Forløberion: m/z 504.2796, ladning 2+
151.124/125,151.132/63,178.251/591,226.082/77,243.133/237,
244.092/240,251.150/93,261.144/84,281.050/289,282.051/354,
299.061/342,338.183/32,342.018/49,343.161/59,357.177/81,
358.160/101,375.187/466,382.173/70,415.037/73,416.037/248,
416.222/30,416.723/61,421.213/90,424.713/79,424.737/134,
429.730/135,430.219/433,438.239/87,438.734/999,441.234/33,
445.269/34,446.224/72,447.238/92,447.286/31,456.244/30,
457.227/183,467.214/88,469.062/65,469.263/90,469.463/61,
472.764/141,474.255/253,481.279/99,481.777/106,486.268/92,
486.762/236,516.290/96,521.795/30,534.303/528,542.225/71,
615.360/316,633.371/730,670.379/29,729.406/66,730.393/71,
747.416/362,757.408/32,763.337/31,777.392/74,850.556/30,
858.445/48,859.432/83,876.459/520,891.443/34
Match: IHSPVVNEL, firm
Elemental formula: C45H74N12O14 | Monoisotopic mass: 1006.5447 Da | Error: -0.1 ppm | Intensity explained: 60% | Cleavages seen: 6 of 8 | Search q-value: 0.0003 | Protein's organism: Homo sapiens | Observed mass: 1006.545 Da | Order not shown by the fragments: I1-H2, P4-V5
Labelled peaks: y2 261.144; y3 375.187; y4 474.255; y6 670.379; y7 757.408; b2 251.150; b3 338.183; b5 534.303; b6 633.371; b7 747.416; b8 876.459; b8²⁺ 438.734; y2-H2O 243.133; y3-H2O 357.177; y3-NH3 358.160; y4-H2O 456.244; y4-NH3 457.227; b5-H2O 516.290; b6-H2O 615.360; b7-H2O 729.406; b7-NH3 730.393; b8-H2O 858.445; b8-NH3 859.432; b8-H2O²⁺ 429.730; b8-NH3²⁺ 430.219; NE-H2O internal 226.082; NE internal 244.092; VNE internal 343.161

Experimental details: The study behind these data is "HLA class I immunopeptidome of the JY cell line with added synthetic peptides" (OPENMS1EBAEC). The biological material was derived from Homo sapiens. Experimental condition: strain: JY cell line. Proteolytic digestion was not part of the sample preparation. Ion dissociation was performed by CID.